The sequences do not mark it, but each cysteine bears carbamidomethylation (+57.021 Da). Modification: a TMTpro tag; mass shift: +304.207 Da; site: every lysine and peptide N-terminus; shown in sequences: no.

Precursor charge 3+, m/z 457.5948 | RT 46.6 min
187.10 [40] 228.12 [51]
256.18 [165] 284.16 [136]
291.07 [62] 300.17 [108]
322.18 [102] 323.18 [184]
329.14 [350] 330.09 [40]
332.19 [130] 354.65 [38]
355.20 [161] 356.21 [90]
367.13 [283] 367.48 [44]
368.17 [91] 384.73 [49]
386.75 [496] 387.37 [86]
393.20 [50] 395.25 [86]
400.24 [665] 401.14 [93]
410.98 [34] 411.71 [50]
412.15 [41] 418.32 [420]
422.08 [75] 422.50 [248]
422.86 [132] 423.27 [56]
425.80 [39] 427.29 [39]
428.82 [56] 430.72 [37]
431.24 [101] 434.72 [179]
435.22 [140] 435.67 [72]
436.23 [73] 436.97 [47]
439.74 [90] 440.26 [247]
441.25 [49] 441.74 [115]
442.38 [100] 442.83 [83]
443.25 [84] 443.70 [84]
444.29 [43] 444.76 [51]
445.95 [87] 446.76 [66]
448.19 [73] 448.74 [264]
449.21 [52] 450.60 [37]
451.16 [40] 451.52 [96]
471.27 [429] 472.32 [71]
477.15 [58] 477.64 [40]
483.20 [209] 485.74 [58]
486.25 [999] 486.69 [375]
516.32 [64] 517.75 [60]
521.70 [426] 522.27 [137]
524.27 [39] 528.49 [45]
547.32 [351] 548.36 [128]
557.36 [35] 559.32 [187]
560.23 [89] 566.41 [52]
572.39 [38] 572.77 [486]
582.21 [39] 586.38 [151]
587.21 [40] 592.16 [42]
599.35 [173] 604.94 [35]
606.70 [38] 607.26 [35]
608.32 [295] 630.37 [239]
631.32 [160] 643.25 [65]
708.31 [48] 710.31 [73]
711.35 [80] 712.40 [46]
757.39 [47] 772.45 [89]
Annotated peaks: 329.14 = y3 +PGR, 400.24 = y4 +A, 471.27 = y5 +A, 599.35 = y6 +Q, 300.17 = y6++, 393.20 = y8++ +GE, 418.32 = b1 +I, 586.38 = b3 +PA, 772.45 = b5 +GE, 386.75 = b5++, 486.25 = b7++ +QA, 521.70 = b8++ +A, 711.35 = y7-NH3, 401.14 = y4 13C, 472.32 = y5 13C, 587.21 = b3 13C, 712.40 = y7-NH3 13C
Rank 1: IPAGEQAAPGR - 99%
Mods: only the fixed ones
Calculated mass: 1369.7639 Da
Error: -0.9 ppm
Organism: Streptomyces formicae

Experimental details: The sample was sourced from Streptomyces formicae. Experimental condition: material: whole-cell biomass; medium: SFM agar; time: 5 days growth. Peptides were produced with trypsin as the protease. Mass spectrometer Orbitrap Eclipse, fragmentation CID. MS2 resolution: low (0.5 m/z tolerance).